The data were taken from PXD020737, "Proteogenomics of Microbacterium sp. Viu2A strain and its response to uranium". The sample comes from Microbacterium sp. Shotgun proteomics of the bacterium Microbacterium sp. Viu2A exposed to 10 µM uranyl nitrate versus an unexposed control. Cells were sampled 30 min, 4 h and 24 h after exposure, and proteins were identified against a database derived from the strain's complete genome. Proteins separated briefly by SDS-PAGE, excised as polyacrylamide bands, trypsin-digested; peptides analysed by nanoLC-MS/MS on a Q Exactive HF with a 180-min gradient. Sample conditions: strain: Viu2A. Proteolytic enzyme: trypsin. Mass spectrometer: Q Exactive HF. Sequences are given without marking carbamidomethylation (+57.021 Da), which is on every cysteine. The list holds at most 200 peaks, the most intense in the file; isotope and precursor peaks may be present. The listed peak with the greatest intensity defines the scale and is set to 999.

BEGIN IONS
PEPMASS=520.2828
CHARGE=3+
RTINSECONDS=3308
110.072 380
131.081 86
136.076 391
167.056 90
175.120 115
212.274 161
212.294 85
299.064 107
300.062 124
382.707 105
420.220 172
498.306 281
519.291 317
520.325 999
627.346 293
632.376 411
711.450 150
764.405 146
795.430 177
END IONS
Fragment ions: 175.12 [y1 +R] | 420.22 [y4 +GST] | 632.38 [y6 +LV] | 795.43 [y7 +Y] | 498.31 [b4] | 627.35 [b5 +E] | 764.41 [b6 +H] | 382.71 [b6++] | 110.07 [immonium H] | 136.08 [immonium Y]
Sequence: RLIDEHYLVGSTR [near certain, 99%]
PTMs: none
Chemical formula: C68H111N21O21
Error: +0.1 ppm
Bonds covered: 6 of 12
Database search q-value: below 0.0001